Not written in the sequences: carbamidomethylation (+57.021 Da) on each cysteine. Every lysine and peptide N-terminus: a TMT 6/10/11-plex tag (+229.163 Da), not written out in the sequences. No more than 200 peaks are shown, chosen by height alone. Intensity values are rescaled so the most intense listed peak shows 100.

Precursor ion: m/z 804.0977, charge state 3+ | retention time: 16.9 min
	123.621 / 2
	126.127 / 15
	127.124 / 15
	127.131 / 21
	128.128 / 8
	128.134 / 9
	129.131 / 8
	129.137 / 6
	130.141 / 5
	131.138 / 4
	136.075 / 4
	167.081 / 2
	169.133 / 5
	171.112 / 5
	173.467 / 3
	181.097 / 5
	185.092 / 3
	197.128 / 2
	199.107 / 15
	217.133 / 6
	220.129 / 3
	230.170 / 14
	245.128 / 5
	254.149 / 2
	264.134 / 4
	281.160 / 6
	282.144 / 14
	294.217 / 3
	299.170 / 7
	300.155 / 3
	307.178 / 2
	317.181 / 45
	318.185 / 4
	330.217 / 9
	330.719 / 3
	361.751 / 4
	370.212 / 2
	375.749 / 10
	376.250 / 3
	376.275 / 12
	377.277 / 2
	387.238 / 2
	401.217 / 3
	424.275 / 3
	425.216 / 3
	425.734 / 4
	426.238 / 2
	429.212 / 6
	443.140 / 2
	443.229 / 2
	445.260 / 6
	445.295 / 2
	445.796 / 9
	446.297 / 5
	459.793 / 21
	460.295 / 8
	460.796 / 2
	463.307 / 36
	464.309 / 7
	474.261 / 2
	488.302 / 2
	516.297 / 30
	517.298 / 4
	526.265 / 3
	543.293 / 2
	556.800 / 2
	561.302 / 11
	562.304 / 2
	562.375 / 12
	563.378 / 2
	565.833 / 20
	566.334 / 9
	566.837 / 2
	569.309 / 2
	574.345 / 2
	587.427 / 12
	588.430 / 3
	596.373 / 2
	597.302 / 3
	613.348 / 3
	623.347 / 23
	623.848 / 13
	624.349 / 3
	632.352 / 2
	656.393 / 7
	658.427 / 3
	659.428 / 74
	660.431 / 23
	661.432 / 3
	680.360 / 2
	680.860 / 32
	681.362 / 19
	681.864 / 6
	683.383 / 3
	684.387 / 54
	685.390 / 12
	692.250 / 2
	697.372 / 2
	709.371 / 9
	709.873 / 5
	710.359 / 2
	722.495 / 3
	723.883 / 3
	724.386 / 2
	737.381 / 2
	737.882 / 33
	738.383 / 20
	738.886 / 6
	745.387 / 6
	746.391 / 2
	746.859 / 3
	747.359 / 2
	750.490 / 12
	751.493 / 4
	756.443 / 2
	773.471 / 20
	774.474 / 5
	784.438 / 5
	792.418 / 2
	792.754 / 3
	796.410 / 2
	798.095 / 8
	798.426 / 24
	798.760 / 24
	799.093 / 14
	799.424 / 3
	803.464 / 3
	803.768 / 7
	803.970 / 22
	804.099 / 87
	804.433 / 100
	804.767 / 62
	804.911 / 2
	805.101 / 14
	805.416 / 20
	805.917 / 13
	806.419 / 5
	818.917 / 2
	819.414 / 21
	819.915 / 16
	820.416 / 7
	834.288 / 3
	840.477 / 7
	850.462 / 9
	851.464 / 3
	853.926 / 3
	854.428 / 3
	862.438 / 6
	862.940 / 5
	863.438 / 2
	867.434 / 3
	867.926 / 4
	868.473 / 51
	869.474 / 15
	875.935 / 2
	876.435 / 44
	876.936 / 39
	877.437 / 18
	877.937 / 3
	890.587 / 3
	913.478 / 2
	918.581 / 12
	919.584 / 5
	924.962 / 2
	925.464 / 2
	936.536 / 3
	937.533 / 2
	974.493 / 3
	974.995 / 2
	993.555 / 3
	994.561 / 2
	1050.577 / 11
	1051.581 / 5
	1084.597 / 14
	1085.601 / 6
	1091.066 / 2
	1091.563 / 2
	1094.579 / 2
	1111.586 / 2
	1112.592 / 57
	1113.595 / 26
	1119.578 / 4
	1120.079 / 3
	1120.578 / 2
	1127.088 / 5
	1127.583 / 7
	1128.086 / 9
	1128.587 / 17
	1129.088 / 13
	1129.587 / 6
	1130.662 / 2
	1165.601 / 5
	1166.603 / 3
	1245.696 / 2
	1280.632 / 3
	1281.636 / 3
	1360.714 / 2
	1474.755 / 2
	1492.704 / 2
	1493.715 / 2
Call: KYPAPDDDGGYNPVSK [almost certain, 99%]
Modifications: only the fixed ones | Theoretical neutral mass: 2409.2785 Da | Error: -3.0 ppm | Explained intensity: 63% | Backbone bonds with an ion: 14 of 15 | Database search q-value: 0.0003 | Protein: 1,3-beta-glucanosyltransferase (CTHT_0035460, G0S6S8) | Location: 338-353 | Stretches of unproven order: P5-D6
Ions assigned:
precursor+++ M+1: 804.433
precursor+++: 804.099
y4: 659.428
precursor+++ M+2: 804.767
b12++: 876.435
b12++ M+1: 876.936
y2: 463.307
b10++: 737.882
b8++: 680.860
precursor-NH3+++ M+1: 798.760
precursor-NH3+++: 798.426
b7++: 623.347
y4 M+1: 660.431
b11++: 819.414
b4++: 459.793
reporter: 127.131
b10++ M+1: 738.383
b6++: 565.833
y5: 773.471
b8++ M+1: 681.362
b12++ M+2: 877.437
b11++ M+1: 819.915
reporter: 126.127
reporter: 127.124
precursor-NH3+++ M+2: 799.093
precursor+++ M+3: 805.101
whole tag: 230.170
b7++ M+1: 623.848
y3: 562.375
y1: 376.275
b4: 918.581
b2: 750.490
b1: 587.427
y8: 1050.577
b2++: 375.749
b6++ M+1: 566.334
y4++: 330.217
reporter: 128.134
b9++: 709.371
reporter: 128.128
b4++ M+1: 460.295
precursor-H2O+++: 798.095
reporter: 129.131
b11++ M+2: 820.416
y2 M+1: 464.309
b8++ M+2: 681.864
b10++ M+2: 738.886
internal YPAP: 429.212
reporter: 129.137
y5 M+1: 774.474
y8 M+1: 1051.581
b4 M+1: 919.584
b9++ M+1: 709.873
y9: 1165.601
reporter: 130.141
internal PV-CO: 169.133
reporter: 131.138
b12-NH3++: 867.926
immonium Y: 136.075
b2 M+1: 751.493
a4: 890.587
b14++: 974.493
y6: 936.536
y12++: 746.859
b7++ M+2: 624.349
a2: 722.495
y4 M+2: 661.432
b12++ M+3: 877.937
y4++ M+1: 330.719
b3++: 424.275
b2++ M+1: 376.250
precursor-NH3+++ M+3: 799.424
y7: 993.555
b1++: 294.217
y10: 1280.632
b1 M+1: 588.430
b12-H2O++: 867.434
y9 M+1: 1166.603
y10 M+1: 1281.636
y3 M+1: 563.378
internal PV: 197.128
b6++ M+2: 566.837
y5-NH3: 756.443
y6 M+1: 937.533
y12++ M+1: 747.359
y12: 1492.704
internal PDDD: 443.140
b14++ M+1: 974.995
b7: 1245.696
b10: 1474.755
y5++: 387.238
b13++ M+1: 925.464
b13++: 924.962
b8: 1360.714
y12 M+1: 1493.715
y1 M+1: 377.277
b6: 1130.662
y7 M+1: 994.561
y2-H2O: 445.295
b4++ M+2: 460.796

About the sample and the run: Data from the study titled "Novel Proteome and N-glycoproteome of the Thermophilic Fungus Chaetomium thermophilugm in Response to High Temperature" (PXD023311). Material from Thermochaetoides thermophila was analysed. Sample details: strain: CGMCC 3.17990; material: mycelium; medium: CCM medium; time: 3 days growth; temperature: 30, 50 and 55 °C mixed in one TMT set; fraction: 17. Peptides were generated by digestion with trypsin. The peptide ions were fragmented by HCD; the mass spectrometer was Q Exactive Plus.